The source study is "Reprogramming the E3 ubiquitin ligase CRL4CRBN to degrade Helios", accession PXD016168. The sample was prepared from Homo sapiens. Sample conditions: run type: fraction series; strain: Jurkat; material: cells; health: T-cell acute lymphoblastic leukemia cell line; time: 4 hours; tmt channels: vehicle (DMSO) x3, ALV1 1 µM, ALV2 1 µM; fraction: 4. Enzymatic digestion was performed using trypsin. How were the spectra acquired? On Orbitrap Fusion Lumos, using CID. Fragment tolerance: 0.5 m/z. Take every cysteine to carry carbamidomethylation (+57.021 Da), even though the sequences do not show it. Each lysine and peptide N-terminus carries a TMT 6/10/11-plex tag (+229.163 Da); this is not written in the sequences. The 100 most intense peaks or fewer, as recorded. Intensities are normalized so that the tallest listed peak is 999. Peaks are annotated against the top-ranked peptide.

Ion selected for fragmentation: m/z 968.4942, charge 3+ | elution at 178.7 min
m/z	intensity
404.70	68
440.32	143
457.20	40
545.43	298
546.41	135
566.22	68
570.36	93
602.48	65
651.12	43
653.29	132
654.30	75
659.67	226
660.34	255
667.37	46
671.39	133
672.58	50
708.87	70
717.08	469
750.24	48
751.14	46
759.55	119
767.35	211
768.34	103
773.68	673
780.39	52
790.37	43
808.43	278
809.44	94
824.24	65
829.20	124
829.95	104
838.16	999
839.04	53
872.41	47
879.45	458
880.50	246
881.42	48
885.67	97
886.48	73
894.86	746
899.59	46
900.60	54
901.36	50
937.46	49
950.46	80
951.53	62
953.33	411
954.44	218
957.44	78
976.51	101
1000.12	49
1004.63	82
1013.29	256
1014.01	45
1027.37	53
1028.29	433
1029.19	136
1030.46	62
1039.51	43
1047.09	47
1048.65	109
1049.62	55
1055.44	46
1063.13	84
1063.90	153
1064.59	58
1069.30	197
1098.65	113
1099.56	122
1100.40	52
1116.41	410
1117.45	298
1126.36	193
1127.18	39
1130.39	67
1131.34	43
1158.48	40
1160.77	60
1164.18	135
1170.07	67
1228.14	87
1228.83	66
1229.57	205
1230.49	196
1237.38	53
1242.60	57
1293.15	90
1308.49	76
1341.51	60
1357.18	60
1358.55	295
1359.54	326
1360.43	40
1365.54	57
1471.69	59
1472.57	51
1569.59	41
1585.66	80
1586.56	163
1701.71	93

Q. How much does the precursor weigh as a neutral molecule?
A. Applying (m/z − 1.00728) × 3 yields 2902.461 Da.

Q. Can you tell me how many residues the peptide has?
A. Number of residues: 22.

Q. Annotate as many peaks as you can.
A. y_4 = 566.22; y_5 +S = 653.29; y_6 +N = 767.35; y_7 +W = 953.33; y_8 +Y = 1116.41; y_9 +L = 1229.57; y_10 +E = 1358.55; y_11 +I = 1471.69; y_12 +N = 1585.66; y_16++ = 1013.29; y_17++ +A = 1048.65; b_2 +NI = 457.20; b_3 +I = 570.36; b_4 +T = 671.39; b_5 +H = 808.43; b_5++ = 404.70; b_6 +A = 879.45; b_6++ = 440.32; b_7 +P = 976.51; b_9++ +NL = 602.48; b_10++ +D = 660.34; b_11++ +N = 717.08; b_12++ +I = 773.68; b_13++ +E = 838.16; b_14++ +L = 894.86; b_16++ +YW = 1069.30; b_17++ +N = 1126.36; y_6-NH3 = 750.24; y_10-NH3 = 1341.51; b_5-H2O = 790.37; b_14-H2O++ = 885.67; b_4 isotope = 672.58; y_6 isotope = 768.34; b_5 isotope = 809.44; b_6 isotope = 880.50; y_7 isotope = 954.44; y_8 isotope = 1117.45; y_9 isotope = 1230.49; y_11 isotope = 1472.57

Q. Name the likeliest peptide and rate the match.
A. NIITHAPNLDNIELYWNSYNNR (prob. 99%)

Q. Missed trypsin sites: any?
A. No missed sites.

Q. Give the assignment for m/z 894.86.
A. m/z 894.86 is identified as b_14++, representing the first 14 residues (NIITHAPNLDNIEL), charge 2+.

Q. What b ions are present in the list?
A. b2, b3, b4, b5, b6, b7, b9, b10, b11, b12, b13, b14, b16 and b17.

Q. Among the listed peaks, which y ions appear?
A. y4, y5, y6, y7, y8, y9, y10, y11, y12, y16 and y17.